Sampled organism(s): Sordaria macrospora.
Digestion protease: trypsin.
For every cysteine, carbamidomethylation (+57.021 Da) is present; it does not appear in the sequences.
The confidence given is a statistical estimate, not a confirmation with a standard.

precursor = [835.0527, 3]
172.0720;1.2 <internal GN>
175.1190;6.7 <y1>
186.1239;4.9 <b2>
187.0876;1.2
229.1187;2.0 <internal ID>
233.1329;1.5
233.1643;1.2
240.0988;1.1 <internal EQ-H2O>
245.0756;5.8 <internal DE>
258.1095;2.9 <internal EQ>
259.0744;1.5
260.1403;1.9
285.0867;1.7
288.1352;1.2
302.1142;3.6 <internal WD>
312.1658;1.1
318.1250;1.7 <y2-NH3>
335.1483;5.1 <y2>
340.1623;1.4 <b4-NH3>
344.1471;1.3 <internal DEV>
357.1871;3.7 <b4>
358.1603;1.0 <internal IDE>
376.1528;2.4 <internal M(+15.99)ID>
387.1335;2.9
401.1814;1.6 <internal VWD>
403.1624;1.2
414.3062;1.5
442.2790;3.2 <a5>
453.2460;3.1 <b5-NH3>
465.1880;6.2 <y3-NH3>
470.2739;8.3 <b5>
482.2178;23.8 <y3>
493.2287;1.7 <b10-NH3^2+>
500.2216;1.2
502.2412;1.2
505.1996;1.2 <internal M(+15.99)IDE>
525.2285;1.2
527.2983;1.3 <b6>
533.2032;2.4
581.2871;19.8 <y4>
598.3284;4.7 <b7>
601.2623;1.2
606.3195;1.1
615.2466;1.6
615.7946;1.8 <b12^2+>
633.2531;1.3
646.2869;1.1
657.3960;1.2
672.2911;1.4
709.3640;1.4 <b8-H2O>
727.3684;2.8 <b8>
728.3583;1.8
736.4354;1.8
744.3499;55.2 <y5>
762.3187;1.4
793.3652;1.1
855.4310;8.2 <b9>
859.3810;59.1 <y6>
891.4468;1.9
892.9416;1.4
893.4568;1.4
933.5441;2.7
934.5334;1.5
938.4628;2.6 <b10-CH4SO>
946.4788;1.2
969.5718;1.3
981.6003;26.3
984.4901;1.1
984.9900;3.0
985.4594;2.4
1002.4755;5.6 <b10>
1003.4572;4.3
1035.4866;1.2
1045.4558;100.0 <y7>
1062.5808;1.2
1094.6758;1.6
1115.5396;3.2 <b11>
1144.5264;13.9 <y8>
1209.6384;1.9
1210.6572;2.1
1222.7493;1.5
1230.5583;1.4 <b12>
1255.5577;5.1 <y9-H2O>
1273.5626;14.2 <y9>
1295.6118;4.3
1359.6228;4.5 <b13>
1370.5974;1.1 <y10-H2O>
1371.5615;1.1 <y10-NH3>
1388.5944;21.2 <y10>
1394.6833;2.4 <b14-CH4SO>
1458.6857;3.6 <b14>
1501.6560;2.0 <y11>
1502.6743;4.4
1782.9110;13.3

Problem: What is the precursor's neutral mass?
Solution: By the relation M = (m/z − 1.00728) × 3, M is 2502.136 Da.

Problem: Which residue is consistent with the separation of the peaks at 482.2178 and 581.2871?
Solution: The observed gap, 99.0693, agrees with the residue mass of valine (V), 99.0684.

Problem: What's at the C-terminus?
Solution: Arginine, symbol R.

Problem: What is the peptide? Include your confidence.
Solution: GKGNIGAEQM(+15.99)IDEVWDYVFCR (prob. 99%)

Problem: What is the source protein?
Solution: leucine--tRNA ligase (SMACR_08166, A0A8S8ZKG9), residues 662 to 682.

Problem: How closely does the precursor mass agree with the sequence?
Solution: With a calculated m/z of 835.0509, the error comes to +2.2 ppm.

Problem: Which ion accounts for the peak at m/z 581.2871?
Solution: Peak at m/z 581.2871, assigned y4: the last 4 residues (VFCR), charge 1+.

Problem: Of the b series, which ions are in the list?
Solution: b2, b4, b5, b6, b7, b8, b9, b10, b11, b12, b13 and b14.